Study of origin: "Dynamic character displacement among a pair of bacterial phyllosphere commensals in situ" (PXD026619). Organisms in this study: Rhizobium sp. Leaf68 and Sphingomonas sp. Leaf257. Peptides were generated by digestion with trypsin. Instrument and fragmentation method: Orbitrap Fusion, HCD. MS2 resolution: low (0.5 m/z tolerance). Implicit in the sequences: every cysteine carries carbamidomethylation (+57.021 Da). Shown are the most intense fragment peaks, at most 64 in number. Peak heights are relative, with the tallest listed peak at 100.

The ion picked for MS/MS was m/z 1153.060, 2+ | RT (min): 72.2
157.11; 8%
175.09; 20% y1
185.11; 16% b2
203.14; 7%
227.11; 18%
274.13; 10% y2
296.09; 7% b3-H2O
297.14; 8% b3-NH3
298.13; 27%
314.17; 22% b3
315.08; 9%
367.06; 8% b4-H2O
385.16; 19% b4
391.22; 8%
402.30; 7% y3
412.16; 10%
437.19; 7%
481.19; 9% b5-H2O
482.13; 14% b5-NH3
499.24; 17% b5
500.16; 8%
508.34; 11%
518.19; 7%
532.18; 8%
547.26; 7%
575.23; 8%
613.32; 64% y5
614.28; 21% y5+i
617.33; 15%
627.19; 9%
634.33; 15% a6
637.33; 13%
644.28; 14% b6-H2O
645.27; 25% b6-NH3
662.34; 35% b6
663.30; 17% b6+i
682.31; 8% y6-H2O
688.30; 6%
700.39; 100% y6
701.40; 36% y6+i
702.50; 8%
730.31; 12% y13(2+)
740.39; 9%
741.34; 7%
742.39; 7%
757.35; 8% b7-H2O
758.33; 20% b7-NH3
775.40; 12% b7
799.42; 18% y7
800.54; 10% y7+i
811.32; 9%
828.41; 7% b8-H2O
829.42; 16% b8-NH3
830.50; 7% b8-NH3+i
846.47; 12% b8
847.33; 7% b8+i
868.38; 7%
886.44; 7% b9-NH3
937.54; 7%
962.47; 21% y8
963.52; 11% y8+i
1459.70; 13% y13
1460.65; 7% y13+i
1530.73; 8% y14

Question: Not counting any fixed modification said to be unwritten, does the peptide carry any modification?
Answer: No modifications to list.

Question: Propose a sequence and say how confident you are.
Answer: SPEANYLAGPDDIYVSPNQVR, 99%

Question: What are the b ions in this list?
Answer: b2, b3, b4, b5, b6, b7 and b8.

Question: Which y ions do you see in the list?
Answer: y1, y2, y3, y5, y6, y7, y8, y13 and y14.

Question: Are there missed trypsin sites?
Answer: None were missed.

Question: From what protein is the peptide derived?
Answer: Transcription termination factor Rho (rho, A0A147IUQ9, Sphingomonas sanguinis), residues 67 to 87 (shared; other genes: 1).